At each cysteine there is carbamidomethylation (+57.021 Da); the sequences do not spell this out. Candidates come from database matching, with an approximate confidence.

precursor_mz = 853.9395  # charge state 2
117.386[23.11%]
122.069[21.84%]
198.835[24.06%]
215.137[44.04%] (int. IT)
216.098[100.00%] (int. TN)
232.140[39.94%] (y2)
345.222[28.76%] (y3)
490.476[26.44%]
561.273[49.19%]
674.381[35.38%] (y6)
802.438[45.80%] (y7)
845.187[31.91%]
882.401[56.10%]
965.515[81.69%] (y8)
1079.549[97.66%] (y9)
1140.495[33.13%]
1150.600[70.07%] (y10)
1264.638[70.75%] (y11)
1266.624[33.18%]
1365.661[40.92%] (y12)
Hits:
  LDITNANYQTEVLGR (99%)
Theoretical neutral mass: 1705.8635 Da; Precursor mass error: +0.5 ppm; Explained intensity: 69%; Bond coverage: 9 of 14; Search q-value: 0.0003; Protein: TonB-linked outer membrane protein, SusC/RagA family (SAMN05444388_101374, A0A1M5GE35)

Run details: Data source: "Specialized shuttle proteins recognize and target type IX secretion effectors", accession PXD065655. Derived from Flavobacterium johnsoniae. Conditions of this sample: strain: CJ1827 (streptomycin-resistant derivative of ATCC 17061); material: cell lysate; medium: Casitone Yeast Extract (CYE); extract: anti-GFP co-immunoprecipitation after DSSO cross-linking. The sample was digested using trypsin. For these measurements the instrument was Q Exactive Plus. Fragment m/z values are singly charged equivalents where a charge could be assigned, and as recorded otherwise.